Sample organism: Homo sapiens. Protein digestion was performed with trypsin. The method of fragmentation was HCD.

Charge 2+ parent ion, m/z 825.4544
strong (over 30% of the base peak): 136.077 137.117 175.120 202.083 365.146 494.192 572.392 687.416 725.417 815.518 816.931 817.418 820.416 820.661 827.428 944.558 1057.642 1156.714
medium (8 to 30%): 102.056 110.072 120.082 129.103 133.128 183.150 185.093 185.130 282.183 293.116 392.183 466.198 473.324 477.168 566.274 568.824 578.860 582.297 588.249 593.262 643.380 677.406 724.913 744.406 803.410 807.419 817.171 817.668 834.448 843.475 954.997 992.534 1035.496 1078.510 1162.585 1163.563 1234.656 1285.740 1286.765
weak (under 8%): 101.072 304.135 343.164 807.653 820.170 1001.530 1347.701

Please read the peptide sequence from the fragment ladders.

From precursor m/z 825.4544 and charge 2+, the neutral mass comes to 1648.894 Da.

y-ion series, C-terminus onward, starting at 19.018 (water plus a proton):
y1 175.120: +156.102 = R
y(n) 473.324: +298.204 = residues not identified by this step
y(n) 572.392: +99.068 = V
y(n) 687.416: +115.024 = D
y(n) 815.518: +128.102 = K
y(n) 944.558: +129.040 = E
y(n) 1057.642: +113.084 = L/I
y(n) 1156.714: +99.072 = V
y(n) 1285.740: +129.026 = E
From the last y ion up to MH+: 364.16 = residues not identified by this step

b series, N-terminal end first, starting from the mass of a proton (1.007):
b2 202.083: +201.076 = possibly N + S (order not shown)
b3 365.146: +163.063 = Y
b4 494.192: +129.046 = E
b5 593.262: +99.070 = V
b(n) 1078.510: +485.248 = residues not identified by this step
b(n) 1347.701: +269.191 = possibly L/I + R (order not shown)
Beyond the last b ion, up to the whole peptide (MH+, less water): 284.19 = possibly K + R (order not shown)

Joining the ladders at b 1347.701 and y 473.324: 170.12 = possibly A + V, or G + L/I (order not shown)
Joining the ladders at b 1347.701 and y 175.120: 128.09 = K

Reading, N- to C-terminus: (201.076 Da)YEVLEKDV(170.12 Da)KR (unresolved stretches are given as masses). L is written for L/I.

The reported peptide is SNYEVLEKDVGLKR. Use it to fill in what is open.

201.076 = SN (calculated 201.075)
170.12 = GL (calculated 170.106)
Whole peptide: calculated 1648.878 Da, measured 1648.894.

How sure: 99%
Interpreted peaks:
102.056,E immonium
136.077,Y immonium
175.120,y1+
202.083,b2+
293.116,int YE
365.146,b3+
392.183,int YEV
466.198,a4+
473.324,y4+
477.168,b4-NH3+
494.192,b4+
572.392,y5+
578.860,y10++
593.262,b5+
643.380,y11++
687.416,y6+
724.913,y12++
725.417,y12++ isotope
815.518,y7+
816.931,parent-NH3++
944.558,y8+
1057.642,y9+
1078.510,b9+
1156.714,y10+
1285.740,y11+
1347.701,b12+